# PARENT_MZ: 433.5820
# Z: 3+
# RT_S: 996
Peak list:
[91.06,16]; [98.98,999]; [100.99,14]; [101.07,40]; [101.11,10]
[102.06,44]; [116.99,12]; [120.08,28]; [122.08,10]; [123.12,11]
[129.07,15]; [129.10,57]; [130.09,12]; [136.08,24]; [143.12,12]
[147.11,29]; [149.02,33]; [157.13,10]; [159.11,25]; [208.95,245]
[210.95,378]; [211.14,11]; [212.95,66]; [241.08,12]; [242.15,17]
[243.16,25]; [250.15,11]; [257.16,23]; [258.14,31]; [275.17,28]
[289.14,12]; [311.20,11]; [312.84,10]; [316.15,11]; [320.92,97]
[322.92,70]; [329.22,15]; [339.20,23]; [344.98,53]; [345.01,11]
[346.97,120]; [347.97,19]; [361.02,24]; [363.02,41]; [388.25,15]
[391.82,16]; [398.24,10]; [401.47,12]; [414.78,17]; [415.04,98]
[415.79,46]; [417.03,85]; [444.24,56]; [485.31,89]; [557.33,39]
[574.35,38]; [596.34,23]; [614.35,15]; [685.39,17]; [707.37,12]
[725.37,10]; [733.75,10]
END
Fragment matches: 101.07 is immonium Q, 101.11 is a(1), 102.06 is immonium E, 129.10 is y(1)-18, 130.09 is y(1)-17, 147.11 is y(1), 243.16 is y(4)^2+, 257.16 is y(2)-18, 258.14 is y(2)-17, 275.17 is y(2), 311.20 is b(3)-18, 329.22 is b(3), 388.25 is y(3), 444.24 is b(4), 485.31 is y(4), 557.33 is b(5), 596.34 is y(5)-18, 614.35 is y(5), 685.39 is b(6), 725.37 is y(6)-17
Best match: KSIDLQEPLQK
Probability correct: 0.90
PTMs: none | Precursor error: +0.0 ppm | Explained intensity: 17% | Bond coverage: 8 of 10 | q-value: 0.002 | Protein match: Bifunctional UDP-N-acetylglucosamine 2-epimerase/N-acetylmannosamine kinase (GNE, Q9Y223) | Position in protein: 375-385 | Organism: Homo sapiens | Precursor neutral mass: 1297.724 Da

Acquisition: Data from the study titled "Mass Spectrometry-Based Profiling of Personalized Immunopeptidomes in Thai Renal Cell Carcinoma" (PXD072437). Sample: Homo sapiens. Conditions of this sample: material: kidney tumour tissue; clinical group: renal cell carcinoma; extract: HLA class I immunopeptides (W6/32 immunoprecipitation); fraction: 1. No protease step here; the peptides were measured undigested. The measurements were made on Q Exactive HF.